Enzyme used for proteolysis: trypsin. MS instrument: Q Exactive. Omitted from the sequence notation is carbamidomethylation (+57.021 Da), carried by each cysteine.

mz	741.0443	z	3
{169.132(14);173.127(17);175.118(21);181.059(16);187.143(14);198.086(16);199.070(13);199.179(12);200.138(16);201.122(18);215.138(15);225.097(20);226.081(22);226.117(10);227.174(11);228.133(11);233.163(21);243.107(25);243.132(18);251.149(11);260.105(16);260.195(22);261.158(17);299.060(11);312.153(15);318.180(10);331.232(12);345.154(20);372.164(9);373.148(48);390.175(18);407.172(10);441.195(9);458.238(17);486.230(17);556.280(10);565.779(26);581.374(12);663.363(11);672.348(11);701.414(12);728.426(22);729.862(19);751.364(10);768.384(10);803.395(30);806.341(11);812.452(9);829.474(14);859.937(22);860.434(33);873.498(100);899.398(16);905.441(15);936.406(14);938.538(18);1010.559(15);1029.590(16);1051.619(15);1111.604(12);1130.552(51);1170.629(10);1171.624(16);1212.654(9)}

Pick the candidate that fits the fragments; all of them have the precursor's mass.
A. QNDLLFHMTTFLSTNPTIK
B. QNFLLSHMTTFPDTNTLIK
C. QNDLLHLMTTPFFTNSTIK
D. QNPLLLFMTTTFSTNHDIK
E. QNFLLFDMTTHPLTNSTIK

Answer E: QNFLLFDMTTHPLTNSTIK. Tally of matched b and y ions: 3 for A, 6 for B, 3 for C, 2 for D and 12 for E.

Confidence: 0.90
Peak annotations: 260.195 is y2+, 663.363 is y6+, 873.498 is y8+, 1010.559 is y9+, 1111.604 is y10+, 1212.654 is y11+, 672.348 is y12++, 729.862 is y13++, 803.395 is y14++, 859.937 is y15++, 243.107 is b2+, 390.175 is b3+, 225.097 is b2-H2O+, 226.081 is b2-NH3+, 372.164 is b3-H2O+, 373.148 is b3-NH3+, 486.230 is b4-NH3+, 860.434 is y15++ 13C